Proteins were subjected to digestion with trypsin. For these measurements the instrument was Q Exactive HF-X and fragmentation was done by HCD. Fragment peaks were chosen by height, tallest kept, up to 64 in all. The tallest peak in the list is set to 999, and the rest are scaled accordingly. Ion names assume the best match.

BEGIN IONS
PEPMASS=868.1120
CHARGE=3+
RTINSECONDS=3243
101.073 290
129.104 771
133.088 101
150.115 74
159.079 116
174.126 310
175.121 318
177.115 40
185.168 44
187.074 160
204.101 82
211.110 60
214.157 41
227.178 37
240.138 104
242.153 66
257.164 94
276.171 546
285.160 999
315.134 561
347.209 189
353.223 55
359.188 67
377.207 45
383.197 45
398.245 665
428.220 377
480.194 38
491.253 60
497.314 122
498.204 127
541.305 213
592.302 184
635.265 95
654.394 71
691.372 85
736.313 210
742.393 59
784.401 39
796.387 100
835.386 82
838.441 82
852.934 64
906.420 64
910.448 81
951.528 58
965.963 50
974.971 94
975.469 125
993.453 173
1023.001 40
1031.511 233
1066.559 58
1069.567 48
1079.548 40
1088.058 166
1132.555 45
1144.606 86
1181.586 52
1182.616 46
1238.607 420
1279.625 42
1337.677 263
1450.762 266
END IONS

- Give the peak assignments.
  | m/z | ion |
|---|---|
| 175.12 | y1 |
| 276.17 | y2 |
| 347.21 | y3 |
| 498.20 | y4 |
| 635.27 | y5 |
| 736.31 | y6 |
| 835.39 | y7 |
| 906.42 | y8 |
| 993.45 | y9 |
| 796.39 | y15^2+ |
| 852.93 | y16^2+ |
| 910.45 | y17^2+ |
| 974.97 | y18^2+ |
| 1031.51 | y19^2+ |
| 1088.06 | y20^2+ |
| 1144.61 | y21^2+ |
| 187.07 | b2 |
| 315.13 | b3 |
| 428.22 | b4 |
| 541.31 | b5 |
| 654.39 | b6 |
| 480.19 | y4-18 |
| 965.96 | y18-18^2+ |
| 1023.00 | y19-17^2+ |
| 1079.55 | y20-17^2+ |
| 159.08 | a2 |
| 214.16 | internal-QL-28 |
| 227.18 | internal-LL |
| 242.15 | internal-QL |
| 101.07 | immonium Q |
| 975.47 | y18^2+ M+1 |

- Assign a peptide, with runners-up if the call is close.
  #1 DAQLLLEDIGGKENISAVTHC(+47.98)ATR (90%)

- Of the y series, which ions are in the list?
  y1, y2, y3, y4, y5, y6, y7, y8, y9, y15, y16, y17, y18, y19, y20 and y21.